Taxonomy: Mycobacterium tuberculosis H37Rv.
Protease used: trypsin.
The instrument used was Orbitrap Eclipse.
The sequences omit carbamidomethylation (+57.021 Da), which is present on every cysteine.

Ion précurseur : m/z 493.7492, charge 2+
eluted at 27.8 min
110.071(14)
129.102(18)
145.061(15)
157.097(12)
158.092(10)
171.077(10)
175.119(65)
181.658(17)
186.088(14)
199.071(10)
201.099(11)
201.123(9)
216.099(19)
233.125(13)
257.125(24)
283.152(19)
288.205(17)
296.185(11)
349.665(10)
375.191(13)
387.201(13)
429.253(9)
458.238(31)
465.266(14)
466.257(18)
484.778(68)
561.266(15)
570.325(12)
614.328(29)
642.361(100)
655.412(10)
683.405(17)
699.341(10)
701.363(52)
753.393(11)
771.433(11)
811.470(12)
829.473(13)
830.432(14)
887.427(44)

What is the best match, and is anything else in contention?
VGESGVAPDR
Est. probability: 99%

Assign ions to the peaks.
y(1) (175.119), y(3) (387.201), y(4) (458.238), y(6) (614.328), y(7) (701.363), y(9) (887.427), b(2) (157.097), y(1)-NH3 (158.092), a(2) (129.102)

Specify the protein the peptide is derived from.
Probable methylmalonyl-CoA mutase small subunit (mutA, P9WJK7), residues 124 to 133.

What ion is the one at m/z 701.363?
Assignment for m/z 701.363: y(7), i.e. the last 7 residues (SGVAPDR), charge 1+.

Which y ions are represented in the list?
y1, y3, y4, y6, y7 and y9.